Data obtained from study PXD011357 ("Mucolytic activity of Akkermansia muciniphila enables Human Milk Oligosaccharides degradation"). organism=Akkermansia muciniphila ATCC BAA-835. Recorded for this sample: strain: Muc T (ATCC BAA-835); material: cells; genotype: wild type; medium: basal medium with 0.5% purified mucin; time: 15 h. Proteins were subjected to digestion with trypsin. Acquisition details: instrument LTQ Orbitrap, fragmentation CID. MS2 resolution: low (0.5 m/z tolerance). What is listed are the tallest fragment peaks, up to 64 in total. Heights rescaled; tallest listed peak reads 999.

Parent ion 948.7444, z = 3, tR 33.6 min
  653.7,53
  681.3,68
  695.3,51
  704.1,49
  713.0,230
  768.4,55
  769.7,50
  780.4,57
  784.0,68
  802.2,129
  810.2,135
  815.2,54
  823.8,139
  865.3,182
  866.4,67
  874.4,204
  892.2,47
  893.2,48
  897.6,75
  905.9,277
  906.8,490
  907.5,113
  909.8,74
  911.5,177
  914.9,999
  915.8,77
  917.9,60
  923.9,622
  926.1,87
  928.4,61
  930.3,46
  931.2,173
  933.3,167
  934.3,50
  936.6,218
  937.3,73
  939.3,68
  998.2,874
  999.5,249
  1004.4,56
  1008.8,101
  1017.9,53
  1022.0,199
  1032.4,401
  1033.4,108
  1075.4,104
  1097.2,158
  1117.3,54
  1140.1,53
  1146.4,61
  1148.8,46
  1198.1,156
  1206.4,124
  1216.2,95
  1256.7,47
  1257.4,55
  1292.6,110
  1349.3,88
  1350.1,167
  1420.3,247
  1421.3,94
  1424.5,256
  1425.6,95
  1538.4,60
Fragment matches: y6 = 695.3, y7 +D = 810.2, y8 +T = 911.5, y9 +S = 998.2, y10 +V = 1097.2, y13 +PET = 1424.5, y13++ = 713.0, y14 +N = 1538.4, y14++ = 769.7, y16++ +NC(cam) = 906.8, y18++ +MV = 1022.0, b7 = 802.2, b8 +M = 933.3, b9 +V = 1032.4, b10 +N = 1146.4, b11++ +C(cam) = 653.7, b12 +N = 1420.3, b14++ +PE = 823.8, b15++ +T = 874.4, b16++ +V = 923.9, b18++ +ST = 1017.9, b19++ +D = 1075.4, b20++ +F = 1148.8, b21++ +D = 1206.4, b23++ +TA = 1292.6, b24++ +N = 1350.1, y8-H2O = 893.2, b15-H2O++ = 865.3, b16-H2O++ = 914.9, b18-H2O++ = 1008.8, b8 iso1 = 934.3, b9 iso1 = 1033.4, b12 iso1 = 1421.3, y13 iso1 = 1425.6
ID: DHGYESIMVNC(cam)NPETVSTDFDTANK
Certainty: 99%
Calculated mass: 2843.2014 Da | Mass error: +3.5 ppm | Protein's organism: Akkermansia muciniphila | Observed mass: 2843.211 Da